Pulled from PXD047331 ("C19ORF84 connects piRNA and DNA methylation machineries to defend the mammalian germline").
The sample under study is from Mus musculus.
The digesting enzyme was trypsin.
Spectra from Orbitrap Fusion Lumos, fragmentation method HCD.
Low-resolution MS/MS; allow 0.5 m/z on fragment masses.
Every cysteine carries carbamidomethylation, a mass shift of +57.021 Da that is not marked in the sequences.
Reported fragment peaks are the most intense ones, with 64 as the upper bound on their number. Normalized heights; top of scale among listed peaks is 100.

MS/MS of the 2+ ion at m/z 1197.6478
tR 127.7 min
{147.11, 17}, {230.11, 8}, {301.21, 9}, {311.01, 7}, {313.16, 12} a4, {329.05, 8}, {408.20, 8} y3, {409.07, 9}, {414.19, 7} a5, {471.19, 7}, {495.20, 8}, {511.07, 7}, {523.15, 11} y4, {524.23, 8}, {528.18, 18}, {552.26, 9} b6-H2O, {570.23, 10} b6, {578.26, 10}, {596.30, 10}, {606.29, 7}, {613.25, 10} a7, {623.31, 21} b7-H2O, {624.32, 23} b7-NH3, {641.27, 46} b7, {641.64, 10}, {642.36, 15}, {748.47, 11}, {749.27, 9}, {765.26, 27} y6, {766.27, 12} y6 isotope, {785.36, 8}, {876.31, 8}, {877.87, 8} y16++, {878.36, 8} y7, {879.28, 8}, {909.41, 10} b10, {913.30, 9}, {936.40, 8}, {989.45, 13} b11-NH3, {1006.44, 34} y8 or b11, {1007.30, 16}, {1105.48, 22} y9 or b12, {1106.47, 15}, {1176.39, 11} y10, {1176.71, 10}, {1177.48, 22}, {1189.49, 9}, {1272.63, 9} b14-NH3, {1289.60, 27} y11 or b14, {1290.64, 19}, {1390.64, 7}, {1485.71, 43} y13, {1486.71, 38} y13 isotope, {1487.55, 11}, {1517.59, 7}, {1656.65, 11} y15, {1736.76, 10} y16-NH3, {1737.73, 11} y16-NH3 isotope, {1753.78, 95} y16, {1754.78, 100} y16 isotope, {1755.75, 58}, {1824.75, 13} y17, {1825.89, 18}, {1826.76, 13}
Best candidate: LGGLTQAPGNPVLAVQINQDKNF
Confidence: firm, 99%
Also possible: n/a
Modified residues: none; Chemical formula: C106H172N30O33; Mass error: +4.5 ppm; Matched intensity: 61%; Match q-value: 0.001; Protein match: Splicing factor U2AF 65 kDa subunit (U2af2, P26369); Position in protein: 175-197; Organism: Mus musculus; Observed mass: 2393.281 Da